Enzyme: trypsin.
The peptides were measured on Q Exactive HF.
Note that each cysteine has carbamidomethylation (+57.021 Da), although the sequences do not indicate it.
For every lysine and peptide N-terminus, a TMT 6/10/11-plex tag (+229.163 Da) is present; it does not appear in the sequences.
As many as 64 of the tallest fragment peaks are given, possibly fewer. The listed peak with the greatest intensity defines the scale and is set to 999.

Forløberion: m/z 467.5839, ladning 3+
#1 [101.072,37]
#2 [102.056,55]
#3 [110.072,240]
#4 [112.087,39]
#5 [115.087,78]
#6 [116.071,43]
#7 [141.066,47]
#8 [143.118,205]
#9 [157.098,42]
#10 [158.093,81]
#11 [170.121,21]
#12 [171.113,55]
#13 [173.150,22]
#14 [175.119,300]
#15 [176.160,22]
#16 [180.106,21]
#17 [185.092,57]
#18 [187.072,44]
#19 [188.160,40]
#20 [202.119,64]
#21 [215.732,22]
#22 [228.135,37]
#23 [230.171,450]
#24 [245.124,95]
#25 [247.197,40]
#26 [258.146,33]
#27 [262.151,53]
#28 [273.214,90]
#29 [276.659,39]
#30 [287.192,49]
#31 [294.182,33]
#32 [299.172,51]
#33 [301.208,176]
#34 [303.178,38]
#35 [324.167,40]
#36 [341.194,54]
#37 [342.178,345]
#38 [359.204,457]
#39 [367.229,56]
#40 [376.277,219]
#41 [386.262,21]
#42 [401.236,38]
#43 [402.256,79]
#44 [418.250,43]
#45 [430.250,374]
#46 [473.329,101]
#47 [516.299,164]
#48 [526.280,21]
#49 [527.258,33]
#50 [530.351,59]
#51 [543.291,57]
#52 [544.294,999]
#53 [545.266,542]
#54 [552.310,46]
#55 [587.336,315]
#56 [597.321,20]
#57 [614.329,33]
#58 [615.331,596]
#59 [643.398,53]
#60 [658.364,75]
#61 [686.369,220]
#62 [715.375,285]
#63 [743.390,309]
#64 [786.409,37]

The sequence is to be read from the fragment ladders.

Converting the precursor at m/z 467.5839 (3+) to neutral mass gives 1399.730 Da.

For the y series, read from the C-terminus and start from water plus a proton (19.018):
y1 175.119: +156.101 = R
y2 262.151: +87.032 = S
y3 359.204: +97.053 = P
y 545.266: +186.062 = a gap that may be W, or A + D, or E + G (this step gives no order)
y 715.375: +170.109 = a gap that may be A + V, or G + L/I (this step gives no order)
y 786.409: +71.034 = A
Gap between the last y ion and the whole peptide (MH+): 614.33 = a gap (residues unknown)

b series, reading in from the N-terminus, initial value a proton (1.007):
b1 301.208: +300.201 = A with the terminal +229.16
b2 430.250: +129.042 = E
b3 544.294: +114.044 = N
b4 615.331: +71.037 = A
b5 686.369: +71.038 = A
b6 743.390: +57.021 = G

b 743.390 plus y 545.266 differs from the neutral mass plus two protons by 113.09 = L/I

The steps fix AENAAGL{186.062}PSR, where a mass stands for residues that they leave open. L stands for leucine or isoleucine, which have the same mass.

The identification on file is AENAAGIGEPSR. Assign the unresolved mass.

Gap 186.062 -> GE (186.064)
Whole peptide: calculated 1399.726 Da, measured 1399.730.

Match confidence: 99%
Fragment matches:
y1+: 175.119
y2+: 262.151
y3+: 359.204
y3++: 180.106
y5+: 545.266
y7+: 715.375
y8+: 786.409
b1+: 301.208
b2+: 430.250
b3+: 544.294
b4+: 615.331
b5+: 686.369
b6+: 743.390
y1-NH3+: 158.093
y2-NH3+: 245.124
y3-H2O+: 341.194
y3-NH3+: 342.178
b3-H2O+: 526.280
b4-H2O+: 597.321
a1+: 273.214
a2+: 402.256
a3+: 516.299
a4+: 587.336
internal GI-CO: 143.118
internal PS-CO: 157.098
internal GI: 171.113
internal PS: 185.092
internal GE: 187.072
internal GIG: 228.135
internal AGIG: 299.172
imm E: 102.056
imm R-NH3: 112.087
tag ion: 230.171